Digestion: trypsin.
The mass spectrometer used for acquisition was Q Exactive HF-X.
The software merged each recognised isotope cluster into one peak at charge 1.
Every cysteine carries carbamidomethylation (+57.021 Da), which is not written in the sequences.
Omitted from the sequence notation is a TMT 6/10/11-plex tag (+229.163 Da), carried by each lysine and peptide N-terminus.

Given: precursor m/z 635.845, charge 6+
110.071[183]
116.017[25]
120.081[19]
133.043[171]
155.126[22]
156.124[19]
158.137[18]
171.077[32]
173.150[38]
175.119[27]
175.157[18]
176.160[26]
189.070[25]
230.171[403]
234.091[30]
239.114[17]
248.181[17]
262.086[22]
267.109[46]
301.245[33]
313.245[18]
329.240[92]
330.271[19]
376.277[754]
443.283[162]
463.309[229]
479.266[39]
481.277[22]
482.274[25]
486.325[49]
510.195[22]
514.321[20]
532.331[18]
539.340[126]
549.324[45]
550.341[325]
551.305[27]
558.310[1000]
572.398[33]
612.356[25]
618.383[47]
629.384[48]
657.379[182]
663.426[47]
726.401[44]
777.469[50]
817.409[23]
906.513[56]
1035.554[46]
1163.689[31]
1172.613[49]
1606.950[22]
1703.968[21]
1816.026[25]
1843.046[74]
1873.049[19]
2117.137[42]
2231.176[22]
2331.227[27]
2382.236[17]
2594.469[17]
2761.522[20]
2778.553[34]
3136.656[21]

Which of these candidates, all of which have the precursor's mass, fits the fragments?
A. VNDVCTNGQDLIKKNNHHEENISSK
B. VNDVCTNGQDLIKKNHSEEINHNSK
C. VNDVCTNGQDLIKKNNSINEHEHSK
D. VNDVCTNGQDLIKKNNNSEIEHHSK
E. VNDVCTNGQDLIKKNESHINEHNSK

A, sequence VNDVCTNGQDLIKKNNHHEENISSK. Matched b and y ion counts: 14 for A, 8 for B, 8 for C, 8 for D and 8 for E.

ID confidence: confident
Ion assignments: 558.310 -> b3; 376.277 -> y1; 230.171 -> cleaved tag; 550.341 -> y3; 463.309 -> y2; 110.071 -> imm(H); 657.379 -> b4; 133.043 -> imm(C(cam)); 443.283 -> b2; 329.240 -> b1; 906.513 -> y6; 777.469 -> y5; 1172.613 -> y8; 629.384 -> a4; 663.426 -> y4; 1035.554 -> y7; 267.109 -> int(HE); 2778.553 -> y18; 301.245 -> a1; 234.091 -> int(CT-28); 817.409 -> b5; 510.195 -> int(HEEN); 262.086 -> int(CT); 3136.656 -> y21-17; 2761.522 -> y18-17; 532.331 -> y3-18; 239.114 -> int(HE-28)